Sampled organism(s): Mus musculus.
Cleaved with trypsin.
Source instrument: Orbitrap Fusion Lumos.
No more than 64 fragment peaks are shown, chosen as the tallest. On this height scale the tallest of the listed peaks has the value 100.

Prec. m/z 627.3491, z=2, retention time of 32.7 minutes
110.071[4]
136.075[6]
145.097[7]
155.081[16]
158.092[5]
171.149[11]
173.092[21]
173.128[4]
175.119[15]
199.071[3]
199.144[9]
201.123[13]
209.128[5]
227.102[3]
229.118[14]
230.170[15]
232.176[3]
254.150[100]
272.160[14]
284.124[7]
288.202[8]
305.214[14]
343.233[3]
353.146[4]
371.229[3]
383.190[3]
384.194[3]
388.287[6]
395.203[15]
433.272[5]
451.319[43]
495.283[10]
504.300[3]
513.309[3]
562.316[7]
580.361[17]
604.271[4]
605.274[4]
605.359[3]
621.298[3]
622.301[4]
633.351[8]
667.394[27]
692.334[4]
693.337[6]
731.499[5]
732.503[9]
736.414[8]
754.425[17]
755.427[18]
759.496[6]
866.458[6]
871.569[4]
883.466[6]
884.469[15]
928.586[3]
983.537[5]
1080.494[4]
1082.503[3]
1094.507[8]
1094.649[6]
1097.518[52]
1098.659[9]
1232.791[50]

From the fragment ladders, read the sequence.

In neutral form, the 2+ precursor at m/z 627.3491 has a mass of 1252.684 Da.

y ions, from the C-terminus, starting at water plus a proton (19.018):
y1 451.319: +432.301 = K(+304.21)
y2 580.361: +129.042 = E
y3 667.394: +87.033 = S
y4 754.425: +87.031 = S
y5 883.466: +129.041 = E
From the final y ion to the whole peptide (MH+): 370.22 = a gap that this step does not resolve

Starting from a proton (1.007), the b series reads from the N-terminus:
b2 173.092: +172.085 = a gap that could be A + T
b3 272.160: +99.068 = V
b4 371.229: +99.069 = V

Putting the steps together: [172.085]VVESSEK[TMTpro]. This is not a full sequence.

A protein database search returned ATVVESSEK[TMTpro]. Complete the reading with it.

AT accounts for the 172.085 gap (calc. 172.085).
Total: 1252.684 Da calculated, 1252.684 Da from the precursor.

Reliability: very strong, 99%
Peak identities:
- 254.150: b3-18
- 451.319: y1
- 667.394: y3
- 173.092: b2
- 754.425: y4
- 580.361: y2
- 155.081: b2-18
- 305.214: whole tag
- 272.160: b3
- 736.414: y4-18
- 145.097: a2
- 883.466: y5
- 371.229: b4
- 343.233: a4